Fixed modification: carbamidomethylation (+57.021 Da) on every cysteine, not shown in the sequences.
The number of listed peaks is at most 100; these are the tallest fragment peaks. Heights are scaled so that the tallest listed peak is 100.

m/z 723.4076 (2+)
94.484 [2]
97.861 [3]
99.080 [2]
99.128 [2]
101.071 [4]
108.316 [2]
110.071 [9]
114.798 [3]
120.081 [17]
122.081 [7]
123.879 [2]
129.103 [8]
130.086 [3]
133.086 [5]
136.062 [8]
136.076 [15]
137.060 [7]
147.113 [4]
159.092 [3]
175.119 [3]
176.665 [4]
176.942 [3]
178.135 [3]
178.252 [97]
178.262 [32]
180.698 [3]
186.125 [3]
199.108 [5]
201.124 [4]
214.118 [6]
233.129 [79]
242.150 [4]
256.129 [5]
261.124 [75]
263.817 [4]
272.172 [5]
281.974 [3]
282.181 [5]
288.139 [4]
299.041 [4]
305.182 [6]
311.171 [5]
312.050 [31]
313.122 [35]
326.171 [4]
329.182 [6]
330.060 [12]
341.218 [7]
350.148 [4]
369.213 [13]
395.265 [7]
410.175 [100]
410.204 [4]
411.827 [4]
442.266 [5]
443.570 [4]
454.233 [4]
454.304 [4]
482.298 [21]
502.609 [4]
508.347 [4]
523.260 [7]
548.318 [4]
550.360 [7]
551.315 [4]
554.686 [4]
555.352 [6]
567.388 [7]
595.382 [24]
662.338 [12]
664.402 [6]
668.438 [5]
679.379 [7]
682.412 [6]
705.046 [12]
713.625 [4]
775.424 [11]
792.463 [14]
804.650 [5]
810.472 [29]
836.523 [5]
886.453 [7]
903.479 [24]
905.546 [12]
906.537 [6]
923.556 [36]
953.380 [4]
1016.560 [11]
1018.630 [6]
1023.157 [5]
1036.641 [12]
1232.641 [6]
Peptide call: SPALLLSQLLPYM
Estimated confidence: 99%
Other possibilities: none
Chemical formula: C68H112N14O18S | Calculated monoisotopic mass: 1444.8000 Da | Share of listed intensity explained: 38% | Protein match: Dehydrogenase/reductase SDR family member 2, mitochondrial (DHRS2, Q13268) | Position in protein: 148-160 | Taxon: Homo sapiens | Neutral mass: 1444.801 Da | Cleavage: one end was not made by the enzyme
What each peak is: {"101.071": "Imm-Q", "136.076": "Imm-Y", "256.129": "b(3)+", "282.181": "PAL internal", "311.171": "LSQ-H2O internal", "313.122": "y(2)+", "329.182": "LSQ internal", "341.218": "a(4)+", "369.213": "b(4)+", "395.265": "PALL internal", "410.175": "y(3)+", "442.266": "LLSQ internal", "454.304": "a(5)+", "482.298": "b(5)+", "508.347": "PALLL internal", "523.260": "y(4)+", "567.388": "a(6)+", "595.382": "b(6)+", "664.402": "b(7)-H2O+", "682.412": "b(7)+", "792.463": "b(8)-H2O+", "810.472": "b(8)+", "905.546": "b(9)-H2O+", "906.537": "b(9)-NH3+", "923.556": "b(9)+", "1018.630": "b(10)-H2O+", "1036.641": "b(10)+"}

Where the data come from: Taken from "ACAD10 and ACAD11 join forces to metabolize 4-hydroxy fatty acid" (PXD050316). The sample material stems from Homo sapiens. Experimental condition: material: cell lysate affinity pull-down; extract: anti-HA pull-down. Protein cleavage by trypsin. Note that the data were acquired on Orbitrap Fusion Lumos with HCD fragmentation.